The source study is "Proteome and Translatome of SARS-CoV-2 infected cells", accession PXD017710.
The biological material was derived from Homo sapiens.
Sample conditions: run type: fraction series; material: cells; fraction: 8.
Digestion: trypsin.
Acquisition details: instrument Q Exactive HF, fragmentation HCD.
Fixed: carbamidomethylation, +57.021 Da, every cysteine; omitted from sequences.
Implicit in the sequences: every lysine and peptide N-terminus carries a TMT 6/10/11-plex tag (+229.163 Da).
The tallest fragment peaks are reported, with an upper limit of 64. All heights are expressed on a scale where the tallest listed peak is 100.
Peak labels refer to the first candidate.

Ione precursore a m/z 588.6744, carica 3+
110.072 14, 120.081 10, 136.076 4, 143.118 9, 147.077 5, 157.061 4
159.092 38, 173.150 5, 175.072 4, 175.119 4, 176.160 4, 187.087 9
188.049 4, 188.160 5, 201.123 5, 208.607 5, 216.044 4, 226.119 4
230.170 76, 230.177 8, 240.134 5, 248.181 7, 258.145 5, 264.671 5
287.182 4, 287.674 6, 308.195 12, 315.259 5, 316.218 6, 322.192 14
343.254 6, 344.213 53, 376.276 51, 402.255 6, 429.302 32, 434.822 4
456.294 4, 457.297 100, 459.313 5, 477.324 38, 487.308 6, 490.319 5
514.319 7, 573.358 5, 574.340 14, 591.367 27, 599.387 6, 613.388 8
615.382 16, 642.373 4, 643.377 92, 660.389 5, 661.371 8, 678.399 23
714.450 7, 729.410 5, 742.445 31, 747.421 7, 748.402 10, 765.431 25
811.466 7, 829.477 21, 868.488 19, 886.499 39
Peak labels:
| m/z | ion |
|---|---|
| 457.297 | b2 |
| 643.377 | b3 |
| 230.170 | whole tag |
| 344.213 | b1 |
| 376.276 | y1 |
| 886.499 | b6 |
| 159.092 | immonium W |
| 477.324 | y2 |
| 429.302 | a2 |
| 742.445 | b4 |
| 591.367 | y3 |
| 765.431 | y5 |
| 678.399 | y4 |
| 829.477 | b5 |
| 868.488 | b6-18 |
| 615.382 | a3 |
| 574.340 | y3-17 |
| 748.402 | y5-17 |
| 661.371 | y4-17 |
| 811.466 | b5-18 |
| 714.450 | a4 |
| 747.421 | y5-18 |
| 287.674 | y3-17^2 |
| 316.218 | a1 |
| 660.389 | y4-18 |
| 147.077 | int(SS-28) |
| 573.358 | y3-18 |
| 459.313 | y2-18 |
| 240.134 | int(SGL-18) |
| 258.145 | int(SGL) |
| 201.123 | int(LS) |
| 157.061 | int(SS-18) |
| 287.182 | y3-18^2 |
| 175.072 | int(SS) |
Rank 1: NIWVSGLSSNTK
ID confidence: almost certain, 99%
Also possible: none close
Elemental formula: C73[13C]8H132N18[15N]2O23; Precursor error: +1.7 ppm; Bonds covered: 11 of 11; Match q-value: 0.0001; Source protein: SAFB-like transcription modulator (SLTM, Q9NWH9); Neutral mass: 1763.001 Da